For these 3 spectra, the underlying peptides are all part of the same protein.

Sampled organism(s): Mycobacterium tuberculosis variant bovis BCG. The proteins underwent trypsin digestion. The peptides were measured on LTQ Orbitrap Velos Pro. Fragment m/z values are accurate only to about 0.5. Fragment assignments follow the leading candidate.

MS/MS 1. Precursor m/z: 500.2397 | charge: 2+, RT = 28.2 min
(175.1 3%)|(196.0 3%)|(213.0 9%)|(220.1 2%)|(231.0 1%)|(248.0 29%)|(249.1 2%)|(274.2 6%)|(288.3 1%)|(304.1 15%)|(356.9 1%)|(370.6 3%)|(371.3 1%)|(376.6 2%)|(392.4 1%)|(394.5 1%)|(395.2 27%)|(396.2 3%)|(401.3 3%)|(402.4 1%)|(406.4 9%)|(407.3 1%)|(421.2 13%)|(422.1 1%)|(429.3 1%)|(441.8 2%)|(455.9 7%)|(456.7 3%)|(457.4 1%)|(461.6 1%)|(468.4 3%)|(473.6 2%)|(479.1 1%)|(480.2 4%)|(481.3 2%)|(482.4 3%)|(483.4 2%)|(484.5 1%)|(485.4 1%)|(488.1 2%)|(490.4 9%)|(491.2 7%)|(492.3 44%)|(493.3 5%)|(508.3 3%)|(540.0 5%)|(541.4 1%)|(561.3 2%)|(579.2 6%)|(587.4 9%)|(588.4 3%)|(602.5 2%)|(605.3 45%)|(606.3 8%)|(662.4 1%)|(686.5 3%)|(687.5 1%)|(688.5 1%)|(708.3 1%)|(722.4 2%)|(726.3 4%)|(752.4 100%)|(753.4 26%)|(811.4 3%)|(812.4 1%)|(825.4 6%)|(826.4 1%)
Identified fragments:
175.1: y1 +R
274.2: y2 +V
421.2: y3 +M(ox)
492.3: y4 +A
605.3: y5 +L
752.4: y6 +F
248.0: b2 +SC(cam)
395.2: b3 +F
508.3: b4 +L
579.2: b5 +A
726.3: b6 +M(ox)
825.4: b7 +V
561.3: b5-H2O
220.1: a2
480.2: a4
396.2: b3+i
422.1: y3+i
493.3: y4+i
606.3: y5+i
753.4: y6+i
826.4: b7+i
Best match: SC(cam)FLAM(ox)VR
Assignment confidence: 99%

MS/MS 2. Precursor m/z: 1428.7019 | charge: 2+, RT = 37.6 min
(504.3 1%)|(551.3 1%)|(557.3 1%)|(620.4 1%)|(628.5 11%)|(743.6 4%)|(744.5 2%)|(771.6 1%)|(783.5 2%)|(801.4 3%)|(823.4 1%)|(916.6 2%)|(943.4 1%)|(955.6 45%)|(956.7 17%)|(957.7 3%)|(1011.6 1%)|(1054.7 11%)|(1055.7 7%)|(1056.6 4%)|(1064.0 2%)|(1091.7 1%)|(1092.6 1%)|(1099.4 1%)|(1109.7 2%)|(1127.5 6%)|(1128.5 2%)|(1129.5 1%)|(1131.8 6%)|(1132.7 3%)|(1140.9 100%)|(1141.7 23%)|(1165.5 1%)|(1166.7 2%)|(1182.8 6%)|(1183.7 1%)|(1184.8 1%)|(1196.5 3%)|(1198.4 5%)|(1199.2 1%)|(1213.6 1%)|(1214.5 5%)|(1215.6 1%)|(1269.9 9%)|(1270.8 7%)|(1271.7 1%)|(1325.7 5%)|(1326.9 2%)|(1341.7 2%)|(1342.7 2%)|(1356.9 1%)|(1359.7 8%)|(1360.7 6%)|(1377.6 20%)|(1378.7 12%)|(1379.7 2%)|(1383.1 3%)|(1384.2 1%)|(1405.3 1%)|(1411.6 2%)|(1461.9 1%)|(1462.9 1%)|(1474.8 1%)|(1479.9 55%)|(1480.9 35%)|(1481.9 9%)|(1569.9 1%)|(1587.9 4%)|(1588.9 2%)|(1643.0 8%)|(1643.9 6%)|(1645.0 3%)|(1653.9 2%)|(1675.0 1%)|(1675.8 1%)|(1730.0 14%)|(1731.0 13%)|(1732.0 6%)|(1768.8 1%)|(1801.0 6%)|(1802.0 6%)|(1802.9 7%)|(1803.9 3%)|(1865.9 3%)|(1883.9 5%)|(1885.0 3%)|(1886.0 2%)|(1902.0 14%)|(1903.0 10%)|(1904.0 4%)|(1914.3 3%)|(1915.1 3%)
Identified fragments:
628.5: y6
743.6: y7 +D
955.6: y9 +PD
1054.7: y10 +V
1182.8: y11 +Q
1269.9: y12 +S
1383.1: y13 +L
1479.9: y14 +P
1643.0: y15 +Y
1730.0: y16 +S
1801.0: y17 +A
1140.9: y22^2
1198.4: y23^2 +D
1127.5: b12
1214.5: b13 +S
1377.6: b14 +Y
1587.9: b16 +PL
1802.9: b18 +SQ
1902.0: b19 +V
1131.8: y22-H2O^2
1196.5: b13-H2O
1359.7: b14-H2O
1883.9: b19-H2O
744.5: y7+i
956.7: y9+i
1055.7: y10+i
1128.5: b12+i
1183.7: y11+i
1215.6: b13+i
1270.8: y12+i
1378.7: b14+i
1384.2: y13+i
1480.9: y14+i
1588.9: b16+i
1643.9: y15+i
1731.0: y16+i
1802.0: y17+i
1803.9: b18+i
1903.0: b19+i
Best match: GSSTEDPGPDLASYPLSQVPDDAAVLVR
Assignment confidence: 99%

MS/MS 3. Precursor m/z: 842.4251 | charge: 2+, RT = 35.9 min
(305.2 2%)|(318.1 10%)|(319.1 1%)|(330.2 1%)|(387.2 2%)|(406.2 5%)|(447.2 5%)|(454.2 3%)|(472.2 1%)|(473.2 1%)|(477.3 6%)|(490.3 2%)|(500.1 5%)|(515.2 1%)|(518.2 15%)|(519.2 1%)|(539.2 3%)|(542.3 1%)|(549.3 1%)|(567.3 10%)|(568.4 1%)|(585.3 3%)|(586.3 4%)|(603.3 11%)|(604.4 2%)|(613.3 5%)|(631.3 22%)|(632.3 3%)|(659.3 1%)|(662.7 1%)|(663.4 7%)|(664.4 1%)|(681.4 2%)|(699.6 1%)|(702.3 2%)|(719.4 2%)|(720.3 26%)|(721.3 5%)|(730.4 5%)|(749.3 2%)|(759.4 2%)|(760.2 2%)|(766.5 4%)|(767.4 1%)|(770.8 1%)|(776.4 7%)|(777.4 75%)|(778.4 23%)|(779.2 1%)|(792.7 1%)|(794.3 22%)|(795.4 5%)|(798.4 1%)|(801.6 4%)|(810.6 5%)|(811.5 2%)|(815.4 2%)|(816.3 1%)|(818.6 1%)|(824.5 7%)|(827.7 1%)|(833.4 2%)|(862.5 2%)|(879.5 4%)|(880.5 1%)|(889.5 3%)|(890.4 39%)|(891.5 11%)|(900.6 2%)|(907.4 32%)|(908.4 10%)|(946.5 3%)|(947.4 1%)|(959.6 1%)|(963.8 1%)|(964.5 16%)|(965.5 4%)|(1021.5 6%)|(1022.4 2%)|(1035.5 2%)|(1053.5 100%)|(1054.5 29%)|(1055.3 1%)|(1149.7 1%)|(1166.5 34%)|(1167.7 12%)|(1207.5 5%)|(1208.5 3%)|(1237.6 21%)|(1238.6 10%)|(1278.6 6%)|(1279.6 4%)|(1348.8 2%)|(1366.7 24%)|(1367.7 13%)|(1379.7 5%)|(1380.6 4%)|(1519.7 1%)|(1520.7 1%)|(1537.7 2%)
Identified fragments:
406.2: y4
477.3: y5 +A
663.4: y6 +W
720.3: y7 +G
777.4: y8 +G
890.4: y9 +L
1053.5: y10 +Y
1166.5: y11 +I
1237.6: y12 +A
1366.7: y13 +E
318.1: b3 +M(ox)GI
447.2: b4 +E
518.2: b5 +A
631.3: b6 +I
794.3: b7 +Y
907.4: b8 +L
964.5: b9 +G
1021.5: b10 +G
1207.5: b11 +W
1278.6: b12 +A
1379.7: b13 +T
500.1: b5-H2O
613.3: b6-H2O
776.4: b7-H2O
889.5: b8-H2O
946.5: b9-H2O
490.3: a5
603.3: a6
766.5: a7
879.5: a8
519.2: b5+i
632.3: b6+i
664.4: y6+i
721.3: y7+i
778.4: y8+i
795.4: b7+i
891.5: y9+i
908.4: b8+i
947.4: b9-H2O+i
965.5: b9+i
1022.4: b10+i
1054.5: y10+i
1167.7: y11+i
1208.5: b11+i
1238.6: y12+i
1279.6: b12+i
1367.7: y13+i
1380.6: b13+i
Best match: M(ox)GIEAIYLGGWATSAK
Assignment confidence: 99%

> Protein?
Putative isocitrate lyase subunit A (aceAa, O07718).

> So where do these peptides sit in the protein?
MGIEAIYLGGWATSAK (98-113), GSSTEDPGPDLASYPLSQVPDDAAVLVR (114-141), SCFLAMVR (286-293).

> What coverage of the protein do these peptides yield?
In residues: 52 of 367, or 14%.